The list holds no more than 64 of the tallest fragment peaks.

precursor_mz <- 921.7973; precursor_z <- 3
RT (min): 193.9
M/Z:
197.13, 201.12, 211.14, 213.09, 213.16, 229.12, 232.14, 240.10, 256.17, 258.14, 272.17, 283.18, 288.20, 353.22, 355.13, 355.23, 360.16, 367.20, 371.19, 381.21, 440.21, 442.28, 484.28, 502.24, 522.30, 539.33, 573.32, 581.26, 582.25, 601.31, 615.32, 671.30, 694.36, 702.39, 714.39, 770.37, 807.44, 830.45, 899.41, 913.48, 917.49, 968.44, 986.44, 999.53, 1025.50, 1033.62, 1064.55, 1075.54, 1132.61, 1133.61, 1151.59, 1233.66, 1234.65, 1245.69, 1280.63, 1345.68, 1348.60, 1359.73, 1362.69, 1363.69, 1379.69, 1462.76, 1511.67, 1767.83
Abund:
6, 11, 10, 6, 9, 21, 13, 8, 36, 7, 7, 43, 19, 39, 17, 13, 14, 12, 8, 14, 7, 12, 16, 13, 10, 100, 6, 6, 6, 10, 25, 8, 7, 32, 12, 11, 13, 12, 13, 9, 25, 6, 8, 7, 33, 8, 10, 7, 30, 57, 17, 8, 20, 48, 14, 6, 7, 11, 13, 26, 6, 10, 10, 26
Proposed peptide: AAIVEMVPGKPMC[Carbamidomethyl]VESFSQYPPLGR
Chance of being right: 0.99
Runners-up: n/a
Mods: carbamidomethylation on C13
Precursor mass error: +3.9 ppm
Source protein: Elongation factor 1-alpha 2 (EEF1A2, Q05639)
Location: 399-423
Protein's organism: Homo sapiens
Observed mass: 2762.370 Da
Order not fixed by the main ion series: A1-I3, P8-K10, P11-M12, P22-L23, G24-R25
Matched peaks:
232.14  y2
442.28  y4
539.33  y5
702.39  y6
830.45  y7
917.49  y8
1064.55  y9
1151.59  y10
1280.63  y11
1379.69  y12
770.37  y13²⁺
1767.83  y15
1025.50  y18²⁺
256.17  b3
355.23  b4
484.28  b5
615.32  b6
714.39  b7
522.30  y5-NH3
197.13  int(VP)
201.12  int(VE-CO)
211.14  int(PL)
213.16  int(IV)
229.12  int(VE)
283.18  int(PGK)
360.16  int(VEM)
671.30  int(PGKPMC[Carbamidomethyl])

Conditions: Source organism: Homo sapiens. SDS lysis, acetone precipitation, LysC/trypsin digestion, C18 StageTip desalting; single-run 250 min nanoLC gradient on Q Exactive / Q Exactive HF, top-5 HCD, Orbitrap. Experimental condition: material: cell line; strain: OVCAR5. The technique used to fragment the peptides was HCD.